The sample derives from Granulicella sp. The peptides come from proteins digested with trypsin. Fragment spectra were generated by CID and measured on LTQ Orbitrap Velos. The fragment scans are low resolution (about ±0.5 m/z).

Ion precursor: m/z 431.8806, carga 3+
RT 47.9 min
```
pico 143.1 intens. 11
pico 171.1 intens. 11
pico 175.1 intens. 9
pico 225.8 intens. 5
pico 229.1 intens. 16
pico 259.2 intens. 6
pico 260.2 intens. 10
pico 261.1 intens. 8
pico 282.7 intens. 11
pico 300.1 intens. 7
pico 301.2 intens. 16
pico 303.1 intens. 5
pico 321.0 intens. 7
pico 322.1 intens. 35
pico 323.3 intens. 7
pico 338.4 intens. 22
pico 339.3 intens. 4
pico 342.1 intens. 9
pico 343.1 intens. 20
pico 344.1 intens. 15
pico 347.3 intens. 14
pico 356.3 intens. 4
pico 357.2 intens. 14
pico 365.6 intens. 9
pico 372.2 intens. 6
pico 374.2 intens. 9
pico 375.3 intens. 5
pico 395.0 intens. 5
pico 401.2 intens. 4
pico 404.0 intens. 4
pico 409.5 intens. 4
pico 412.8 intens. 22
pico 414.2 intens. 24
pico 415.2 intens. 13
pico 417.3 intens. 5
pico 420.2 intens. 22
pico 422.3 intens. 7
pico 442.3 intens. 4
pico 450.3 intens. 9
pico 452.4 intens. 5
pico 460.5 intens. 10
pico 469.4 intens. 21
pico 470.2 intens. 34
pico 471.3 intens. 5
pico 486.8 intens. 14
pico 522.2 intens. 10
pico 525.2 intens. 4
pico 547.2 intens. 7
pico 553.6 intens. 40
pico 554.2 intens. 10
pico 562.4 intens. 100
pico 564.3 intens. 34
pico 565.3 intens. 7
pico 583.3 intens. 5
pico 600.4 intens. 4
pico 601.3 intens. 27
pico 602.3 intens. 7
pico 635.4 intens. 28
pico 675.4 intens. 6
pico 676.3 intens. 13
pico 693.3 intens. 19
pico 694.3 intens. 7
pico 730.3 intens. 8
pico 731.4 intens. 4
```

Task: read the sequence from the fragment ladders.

The neutral mass is 1292.620 Da for the 3+ precursor at m/z 431.8806.

In the y series, reading runs from the C-terminus and begins at water plus a proton (19.018):
y1 175.1: +156.1 = R
y2 322.1: +147.0 = F
y3 450.3: +128.2 = K/Q
y4 564.3: +114.0 = N
y5 693.3: +129.0 = E
The gap from the last y ion to the whole peptide (MH+) is 600.3, which corresponds to residues left unassigned

b series, N-terminal end first, starting from the mass of a proton (1.007):
b2 171.1: +170.1 = tentatively A + V, or G + L/I, order unknown
b? 357.2: +186.1 = tentatively W, or A + D, or E + G, or S + V, order unknown
b? 470.2: +113.0 = L/I
b? 601.3: +131.1 = M
b? 730.3: +129.0 = E

Partial sequence: (170.1 Da)(186.1 Da)LMEN(K/Q)FR. Read L as L or I.

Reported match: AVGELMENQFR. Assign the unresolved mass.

- AV: calculated 170.106, observed 170.1
- GE: calculated 186.064, observed 186.1
Its calculated mass is 1292.618 Da, and the precursor gives 1292.620.

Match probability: 99%
Fragment ions: 175.1 is y1+, 322.1 is y2+, 450.3 is y3+, 564.3 is y4+, 282.7 is y4++, 693.3 is y5+, 347.3 is y5++, 412.8 is y6++, 469.4 is y7++, 562.4 is y9++, 171.1 is b2+, 357.2 is b4+, 470.2 is b5+, 601.3 is b6+, 301.2 is b6++, 730.3 is b7+, 365.6 is b7++, 486.8 is b9++, 547.2 is y4-NH3+, 676.3 is y5-NH3+, 583.3 is b6-H2O+, 143.1 is a2+, 471.3 is b5+ iso1, 565.3 is y4+ iso1, 602.3 is b6+ iso1, 694.3 is y5+ iso1, 731.4 is b7+ iso1